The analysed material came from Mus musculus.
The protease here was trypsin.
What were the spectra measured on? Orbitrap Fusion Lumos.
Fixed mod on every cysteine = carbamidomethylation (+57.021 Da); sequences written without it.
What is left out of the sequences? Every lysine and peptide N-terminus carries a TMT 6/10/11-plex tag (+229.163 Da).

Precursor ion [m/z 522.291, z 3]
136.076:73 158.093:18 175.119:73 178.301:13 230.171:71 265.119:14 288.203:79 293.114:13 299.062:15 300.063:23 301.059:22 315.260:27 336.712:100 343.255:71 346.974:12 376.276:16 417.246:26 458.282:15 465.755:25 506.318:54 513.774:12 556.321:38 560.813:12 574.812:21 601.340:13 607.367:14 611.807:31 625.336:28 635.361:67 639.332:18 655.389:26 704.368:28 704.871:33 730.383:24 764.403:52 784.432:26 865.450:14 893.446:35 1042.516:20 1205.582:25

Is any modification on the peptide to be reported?
No, nothing to report.

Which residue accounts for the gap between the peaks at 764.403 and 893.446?
Observed difference: 129.043. Matching residue: glutamate (E). Residue mass: 129.043.

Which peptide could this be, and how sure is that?
IYEEEVRELR
Confidence in the match: 0.99

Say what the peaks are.
175.119 y(1)+
288.203 y(2)+
417.246 y(3)+
336.712 y(5)++
465.755 y(7)++
611.807 y(9)++
343.255 b(1)+
506.318 b(2)+
635.361 b(3)+
764.403 b(4)+
893.446 b(5)+
574.812 b(7)++
639.332 b(8)++
158.093 y(1)-NH3+
556.321 y(4)-NH3+
655.389 y(5)-NH3+
784.432 y(6)-NH3+
1042.516 y(8)-NH3+
1205.582 y(9)-NH3+
315.260 a(1)+
607.367 a(3)+
865.450 a(5)+
265.119 int YE-CO
293.114 int YE
136.076 imm. Y
230.171 intact tag

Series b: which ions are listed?
b1, b2, b3, b4, b5, b7 and b8.

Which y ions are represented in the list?
y1, y2, y3, y5, y7 and y9.